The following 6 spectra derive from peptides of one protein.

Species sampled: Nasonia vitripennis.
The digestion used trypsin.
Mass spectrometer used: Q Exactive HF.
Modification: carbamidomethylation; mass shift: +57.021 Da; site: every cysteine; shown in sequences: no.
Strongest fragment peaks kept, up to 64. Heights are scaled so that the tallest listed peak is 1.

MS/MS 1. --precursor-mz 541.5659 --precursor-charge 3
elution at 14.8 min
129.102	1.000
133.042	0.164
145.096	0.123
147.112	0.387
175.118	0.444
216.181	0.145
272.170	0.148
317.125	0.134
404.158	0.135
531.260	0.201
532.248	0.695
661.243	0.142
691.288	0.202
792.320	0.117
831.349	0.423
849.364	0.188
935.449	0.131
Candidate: CKDPCIGTCGNNAR
Probability: 99%
Peak annotations:
m/z 175.12: y1 +R
m/z 531.26: y5
m/z 691.29: y6 +C
m/z 849.36: y8 +GT
m/z 404.16: b3 +CKD
m/z 661.24: b5 +PC
m/z 831.35: b7 +IG
m/z 133.04: a1

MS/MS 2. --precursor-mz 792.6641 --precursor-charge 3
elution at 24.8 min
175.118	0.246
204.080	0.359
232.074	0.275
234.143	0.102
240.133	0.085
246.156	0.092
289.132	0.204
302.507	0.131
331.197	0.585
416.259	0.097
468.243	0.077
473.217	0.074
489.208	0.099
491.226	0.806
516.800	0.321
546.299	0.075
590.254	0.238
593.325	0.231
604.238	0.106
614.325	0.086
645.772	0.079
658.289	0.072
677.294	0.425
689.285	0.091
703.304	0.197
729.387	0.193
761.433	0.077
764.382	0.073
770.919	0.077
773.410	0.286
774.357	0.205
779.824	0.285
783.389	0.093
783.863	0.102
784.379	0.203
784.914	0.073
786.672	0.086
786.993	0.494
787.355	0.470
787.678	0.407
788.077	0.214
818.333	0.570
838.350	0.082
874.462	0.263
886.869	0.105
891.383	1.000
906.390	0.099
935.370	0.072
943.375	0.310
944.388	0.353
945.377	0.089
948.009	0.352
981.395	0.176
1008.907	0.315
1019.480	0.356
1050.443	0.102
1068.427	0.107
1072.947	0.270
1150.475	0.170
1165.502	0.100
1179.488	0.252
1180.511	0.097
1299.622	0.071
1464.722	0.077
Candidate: CAKEDVDYSECKVDADCPSK
Probability: 99%
Peak annotations:
m/z 234.14: y2 +SK
m/z 331.20: y3 +P
m/z 491.23: y4 +C
m/z 677.29: y6 +AD
m/z 891.38: y8 +VD
m/z 1019.48: y9 +K
m/z 590.25: y10^2 +C
m/z 779.82: y13^2 +YSE
m/z 886.87: y15^2 +VD
m/z 944.39: y16^2 +D
m/z 1008.91: y17^2 +E
m/z 1072.95: y18^2 +K
m/z 232.07: b2 +CA
m/z 489.21: b4 +KE
m/z 604.24: b5 +D
m/z 703.30: b6 +V
m/z 818.33: b7 +D
m/z 981.40: b8 +Y
m/z 1068.43: b9 +S
m/z 943.38: b16^2
m/z 473.22: y4-H2O
m/z 645.77: y11-H2O^2
m/z 689.29: y12-H2O^2
m/z 935.37: y16-H2O^2
m/z 204.08: a2
m/z 786.99: parent-NH3^3
m/z 289.13: int(CK)

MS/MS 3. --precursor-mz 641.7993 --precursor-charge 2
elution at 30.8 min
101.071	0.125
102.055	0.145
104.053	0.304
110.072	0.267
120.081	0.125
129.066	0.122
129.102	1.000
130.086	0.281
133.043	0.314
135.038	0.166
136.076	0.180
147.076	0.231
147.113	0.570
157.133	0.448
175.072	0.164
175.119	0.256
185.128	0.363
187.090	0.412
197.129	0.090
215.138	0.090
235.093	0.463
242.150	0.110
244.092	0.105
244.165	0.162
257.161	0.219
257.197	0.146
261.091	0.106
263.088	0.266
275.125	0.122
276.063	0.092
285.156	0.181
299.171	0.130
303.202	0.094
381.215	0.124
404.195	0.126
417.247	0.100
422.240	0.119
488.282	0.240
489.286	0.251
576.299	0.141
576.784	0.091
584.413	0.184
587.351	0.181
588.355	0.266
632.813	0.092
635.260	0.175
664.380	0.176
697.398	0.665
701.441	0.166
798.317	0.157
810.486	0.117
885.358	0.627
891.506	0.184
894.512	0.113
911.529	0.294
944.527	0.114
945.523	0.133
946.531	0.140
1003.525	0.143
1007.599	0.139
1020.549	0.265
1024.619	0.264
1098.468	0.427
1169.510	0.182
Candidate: IAGGVSYCACPK
Probability: 99%
Peak annotations:
m/z 147.11: y1 +K
m/z 244.17: y2 +P
m/z 404.20: y3 +C
m/z 635.26: y5 +CA
m/z 885.36: y7 +SY
m/z 1098.47: y10 +GGV
m/z 1169.51: y11 +A
m/z 185.13: b2 +IA
m/z 242.15: b3 +G
m/z 299.17: b4 +G
m/z 129.10: y1-H2O
m/z 130.09: y1-NH3
m/z 157.13: a2
m/z 285.16: int(AGGV)
m/z 133.04: imm C(cam)
m/z 136.08: imm Y

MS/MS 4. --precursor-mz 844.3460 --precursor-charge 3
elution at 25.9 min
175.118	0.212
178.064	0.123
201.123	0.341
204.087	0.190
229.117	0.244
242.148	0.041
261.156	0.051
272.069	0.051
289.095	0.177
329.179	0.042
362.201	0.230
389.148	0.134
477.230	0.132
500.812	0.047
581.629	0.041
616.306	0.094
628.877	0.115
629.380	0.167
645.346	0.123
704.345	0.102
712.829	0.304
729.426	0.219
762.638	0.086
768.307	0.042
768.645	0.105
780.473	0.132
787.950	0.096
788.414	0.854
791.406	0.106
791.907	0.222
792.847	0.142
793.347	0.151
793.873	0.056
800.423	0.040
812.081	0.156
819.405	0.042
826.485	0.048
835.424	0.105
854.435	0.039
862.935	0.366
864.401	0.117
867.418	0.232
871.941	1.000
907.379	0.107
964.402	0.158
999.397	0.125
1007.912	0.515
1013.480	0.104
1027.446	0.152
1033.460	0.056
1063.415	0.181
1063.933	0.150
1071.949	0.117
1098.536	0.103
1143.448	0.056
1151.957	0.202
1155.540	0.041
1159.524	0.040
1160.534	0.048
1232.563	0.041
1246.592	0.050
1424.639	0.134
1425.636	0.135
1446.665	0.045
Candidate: VECQSNNDCPGDKYCNIDTNK
Probability: 99%
Peak annotations:
m/z 261.16: y2 +NK
m/z 362.20: y3 +T
m/z 477.23: y4 +D
m/z 704.35: y6 +NI
m/z 864.40: y7 +C
m/z 1027.45: y8 +Y
m/z 1155.54: y9 +K
m/z 1424.64: y12 +PGD
m/z 712.83: y12^2
m/z 792.85: y13^2 +C
m/z 907.38: y15^2 +ND
m/z 964.40: y16^2 +N
m/z 1007.91: y17^2 +S
m/z 1071.95: y18^2 +Q
m/z 1151.96: y19^2 +C
m/z 768.31: y19^3
m/z 229.12: b2 +VE
m/z 389.15: b3 +C
m/z 999.40: y17-NH3^2
m/z 1063.42: y18-NH3^2
m/z 1143.45: y19-NH3^2
m/z 201.12: a2
m/z 768.65: y19^3 isotope
m/z 793.35: y13^2 isotope
m/z 1425.64: y12 isotope

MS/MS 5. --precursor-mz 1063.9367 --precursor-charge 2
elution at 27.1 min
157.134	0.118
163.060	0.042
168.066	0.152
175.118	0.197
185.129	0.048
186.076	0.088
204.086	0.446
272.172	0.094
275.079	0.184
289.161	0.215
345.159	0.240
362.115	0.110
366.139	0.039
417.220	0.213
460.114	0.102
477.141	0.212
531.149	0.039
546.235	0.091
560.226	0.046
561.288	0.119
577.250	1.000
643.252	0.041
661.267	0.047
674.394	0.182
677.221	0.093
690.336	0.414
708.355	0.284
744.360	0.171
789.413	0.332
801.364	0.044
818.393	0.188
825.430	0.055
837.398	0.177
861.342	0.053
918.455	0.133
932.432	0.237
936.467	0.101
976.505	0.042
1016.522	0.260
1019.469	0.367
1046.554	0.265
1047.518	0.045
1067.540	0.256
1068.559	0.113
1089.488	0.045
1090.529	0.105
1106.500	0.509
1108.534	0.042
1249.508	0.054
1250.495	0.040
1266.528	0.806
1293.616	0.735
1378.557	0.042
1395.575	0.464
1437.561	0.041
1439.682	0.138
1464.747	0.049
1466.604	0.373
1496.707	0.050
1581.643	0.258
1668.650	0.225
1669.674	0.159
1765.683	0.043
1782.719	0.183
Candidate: AICNSDAECSSNQICQNR
Probability: 99%
Peak annotations:
m/z 175.12: y1 +R
m/z 289.16: y2 +N
m/z 417.22: y3 +Q
m/z 577.25: y4 +C
m/z 690.34: y5 +I
m/z 818.39: y6 +Q
m/z 932.43: y7 +N
m/z 1019.47: y8 +S
m/z 1106.50: y9 +S
m/z 1266.53: y10 +C
m/z 1395.58: y11 +E
m/z 1466.60: y12 +A
m/z 1581.64: y13 +D
m/z 1668.65: y14 +S
m/z 1782.72: y15 +N
m/z 185.13: b2 +AI
m/z 345.16: b3 +C
m/z 546.24: b5 +NS
m/z 661.27: b6 +D
m/z 861.34: b8 +AE
m/z 560.23: y4-NH3
m/z 801.36: y6-NH3
m/z 1089.49: y9-NH3
m/z 1249.51: y10-NH3
m/z 1378.56: y11-NH3
m/z 1765.68: y15-NH3
m/z 643.25: b6-H2O
m/z 157.13: a2
m/z 275.08: int(CN)
m/z 362.12: int(CNS)
m/z 477.14: int(CNSD)

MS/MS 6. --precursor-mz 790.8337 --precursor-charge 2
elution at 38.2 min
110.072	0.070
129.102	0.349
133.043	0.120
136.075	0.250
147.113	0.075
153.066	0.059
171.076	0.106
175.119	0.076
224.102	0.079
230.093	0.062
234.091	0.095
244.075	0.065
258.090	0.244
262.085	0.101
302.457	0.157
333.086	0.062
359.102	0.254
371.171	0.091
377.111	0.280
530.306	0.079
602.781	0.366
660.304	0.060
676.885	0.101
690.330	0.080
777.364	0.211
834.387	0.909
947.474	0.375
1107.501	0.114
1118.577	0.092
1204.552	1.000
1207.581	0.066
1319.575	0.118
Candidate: CTDPCLGSCGLNAR
Probability: 99%
Peak annotations:
m/z 175.12: y1 +R
m/z 530.31: y5
m/z 690.33: y6 +C
m/z 777.36: y7 +S
m/z 834.39: y8 +G
m/z 947.47: y9 +L
m/z 1107.50: y10 +C
m/z 1204.55: y11 +P
m/z 602.78: y11^2
m/z 1319.58: y12 +D
m/z 262.09: b2 +CT
m/z 377.11: b3 +D
m/z 244.08: b2-H2O
m/z 359.10: b3-H2O
m/z 133.04: a1
m/z 234.09: a2
m/z 230.09: int(PC-CO)
m/z 258.09: int(PC)
m/z 371.17: int(PCL)

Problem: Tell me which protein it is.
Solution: Dumpy (A0A7M7QVF9).